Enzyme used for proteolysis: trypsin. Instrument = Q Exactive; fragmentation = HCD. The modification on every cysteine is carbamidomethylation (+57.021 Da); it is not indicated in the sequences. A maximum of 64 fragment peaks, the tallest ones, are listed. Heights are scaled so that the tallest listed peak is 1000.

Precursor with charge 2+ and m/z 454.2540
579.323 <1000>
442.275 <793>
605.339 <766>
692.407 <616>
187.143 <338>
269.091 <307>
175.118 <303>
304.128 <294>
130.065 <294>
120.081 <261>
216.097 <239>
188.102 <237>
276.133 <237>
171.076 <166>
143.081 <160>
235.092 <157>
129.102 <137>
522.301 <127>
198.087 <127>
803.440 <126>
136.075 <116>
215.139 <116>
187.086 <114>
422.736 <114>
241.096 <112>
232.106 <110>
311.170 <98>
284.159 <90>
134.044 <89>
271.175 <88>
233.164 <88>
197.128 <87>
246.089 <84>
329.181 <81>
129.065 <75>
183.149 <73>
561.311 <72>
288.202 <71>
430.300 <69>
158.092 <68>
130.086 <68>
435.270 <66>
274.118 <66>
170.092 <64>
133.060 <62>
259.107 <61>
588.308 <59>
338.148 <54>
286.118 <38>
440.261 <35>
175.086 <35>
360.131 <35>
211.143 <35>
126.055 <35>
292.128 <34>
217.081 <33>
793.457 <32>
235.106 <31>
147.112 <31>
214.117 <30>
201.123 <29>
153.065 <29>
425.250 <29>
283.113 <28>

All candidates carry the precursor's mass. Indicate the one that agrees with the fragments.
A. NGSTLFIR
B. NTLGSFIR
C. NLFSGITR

NTLGSFIR, candidate B.

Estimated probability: 99%
Peaks accounted for: 120.081 immonium F | 158.092 y1-NH3+ | 175.118 y1+ | 188.102 a2+ | 198.087 b2-H2O+ | 216.097 b2+ | 271.175 y2-NH3+ | 274.118 int(GSF-H2O) | 288.202 y2+ | 292.128 int(GSF) | 311.170 b3-H2O+ | 329.181 b3+ | 435.270 y3+ | 522.301 y4+ | 561.311 y5-H2O+ | 579.323 y5+ | 692.407 y6+ | 793.457 y7+